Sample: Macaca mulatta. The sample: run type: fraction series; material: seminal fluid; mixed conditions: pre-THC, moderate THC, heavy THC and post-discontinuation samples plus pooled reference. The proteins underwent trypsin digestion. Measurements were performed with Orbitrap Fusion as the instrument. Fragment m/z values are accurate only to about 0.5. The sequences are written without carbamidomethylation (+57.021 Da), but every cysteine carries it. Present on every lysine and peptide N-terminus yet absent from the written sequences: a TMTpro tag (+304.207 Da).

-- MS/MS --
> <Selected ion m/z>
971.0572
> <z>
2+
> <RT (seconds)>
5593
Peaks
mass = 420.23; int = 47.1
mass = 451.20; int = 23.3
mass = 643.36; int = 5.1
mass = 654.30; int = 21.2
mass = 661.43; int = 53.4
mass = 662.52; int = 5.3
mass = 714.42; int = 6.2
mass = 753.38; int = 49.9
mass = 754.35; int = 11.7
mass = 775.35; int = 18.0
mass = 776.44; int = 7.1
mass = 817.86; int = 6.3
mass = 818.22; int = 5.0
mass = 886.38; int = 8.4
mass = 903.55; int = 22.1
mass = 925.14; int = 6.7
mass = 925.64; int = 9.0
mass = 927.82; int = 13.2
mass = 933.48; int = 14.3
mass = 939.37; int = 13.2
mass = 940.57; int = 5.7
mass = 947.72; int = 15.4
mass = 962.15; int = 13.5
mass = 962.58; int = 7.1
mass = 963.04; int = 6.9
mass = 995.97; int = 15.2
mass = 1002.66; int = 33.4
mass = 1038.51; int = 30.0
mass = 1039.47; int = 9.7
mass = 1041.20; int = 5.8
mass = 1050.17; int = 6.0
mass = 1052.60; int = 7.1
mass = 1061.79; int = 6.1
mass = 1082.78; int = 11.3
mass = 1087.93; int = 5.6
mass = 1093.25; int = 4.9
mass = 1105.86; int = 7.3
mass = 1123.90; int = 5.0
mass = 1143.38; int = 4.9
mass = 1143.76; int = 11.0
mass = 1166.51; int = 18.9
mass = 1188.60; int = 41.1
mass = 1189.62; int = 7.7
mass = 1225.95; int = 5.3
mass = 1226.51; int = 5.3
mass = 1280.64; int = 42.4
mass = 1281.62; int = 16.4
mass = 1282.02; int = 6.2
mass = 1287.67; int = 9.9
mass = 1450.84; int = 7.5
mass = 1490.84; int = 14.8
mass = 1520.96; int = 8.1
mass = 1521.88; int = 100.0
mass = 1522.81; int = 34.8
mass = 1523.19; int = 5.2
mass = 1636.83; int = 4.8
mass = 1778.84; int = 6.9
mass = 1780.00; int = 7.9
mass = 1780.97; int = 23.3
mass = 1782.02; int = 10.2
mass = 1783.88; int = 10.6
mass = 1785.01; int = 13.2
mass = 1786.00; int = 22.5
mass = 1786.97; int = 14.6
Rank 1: N[+0.9840]AYVWVQNPLK
Reliability: very high, 99%
Calculated monoisotopic mass: 1940.1017 Da
Intensity explained: 66%
Measured neutral mass: 1940.100 Da
Stretches of unproven order: P9-L10
Fragment annotation:
451.20 → y1 +K
661.43 → y3 +PL
775.35 → y4 +N
903.55 → y5 +Q
1002.66 → y6 +V
1188.60 → y7 +W
1287.67 → y8 +V
1450.84 → y9 +Y
1521.88 → y10 +A
420.23 → b1 +N[+0.9840]
654.30 → b3 +AY
753.38 → b4 +V
939.37 → b5 +W
1038.51 → b6 +V
1166.51 → b7 +Q
1280.64 → b8 +N
1490.84 → b10 +PL
643.36 → y3-H2O
962.15 → p-H2O^2
662.52 → y3 M+1
754.35 → b4 M+1
776.44 → y4 M+1
1039.47 → b6 M+1
1189.62 → y7 M+1
1281.62 → b8 M+1
1522.81 → y10 M+1